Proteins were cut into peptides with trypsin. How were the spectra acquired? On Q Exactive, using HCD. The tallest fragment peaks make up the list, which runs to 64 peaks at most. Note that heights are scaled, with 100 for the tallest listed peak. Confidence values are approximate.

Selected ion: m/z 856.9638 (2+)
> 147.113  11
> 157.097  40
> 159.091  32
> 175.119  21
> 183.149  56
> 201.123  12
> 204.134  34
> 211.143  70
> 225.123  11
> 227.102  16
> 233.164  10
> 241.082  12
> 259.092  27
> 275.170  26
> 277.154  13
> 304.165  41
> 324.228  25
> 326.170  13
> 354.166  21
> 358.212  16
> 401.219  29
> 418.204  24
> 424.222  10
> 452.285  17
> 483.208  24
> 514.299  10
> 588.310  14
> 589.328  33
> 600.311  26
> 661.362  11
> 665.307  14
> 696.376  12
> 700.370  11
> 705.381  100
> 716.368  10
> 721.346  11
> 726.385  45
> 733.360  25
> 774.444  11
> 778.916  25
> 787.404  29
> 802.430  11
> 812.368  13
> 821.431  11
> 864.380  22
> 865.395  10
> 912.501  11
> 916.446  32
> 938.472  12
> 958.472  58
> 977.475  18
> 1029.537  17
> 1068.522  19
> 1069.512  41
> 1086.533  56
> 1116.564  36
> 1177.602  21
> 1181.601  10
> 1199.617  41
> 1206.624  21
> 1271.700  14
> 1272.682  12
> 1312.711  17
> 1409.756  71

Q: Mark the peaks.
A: 147.113 y1, 204.134 y2, 275.170 y3, 589.328 y6, 726.385 y7, 958.472 y9, 1086.533 y10, 1199.617 y11, 600.311 y11^2+, 1312.711 y12, 1409.756 y13, 705.381 y13^2+, 778.916 y14^2+, 157.097 b1, 304.165 b2, 401.219 b3, 514.299 b4, 1068.522 y10-H2O, 1069.512 y10-NH3, 1181.601 y11-H2O, 696.376 y13-H2O^2+, 183.149 int PL-CO, 211.143 int PL, 324.228 int PLI, 358.212 int FPL, 452.285 int PLIQ

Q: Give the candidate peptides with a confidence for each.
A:
#1 [+43.0058]-LFPLIQTMHSNLAGK (prob. 0.90)

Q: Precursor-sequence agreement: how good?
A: That is an error of +3.0 ppm, since the calculated m/z is 856.9613.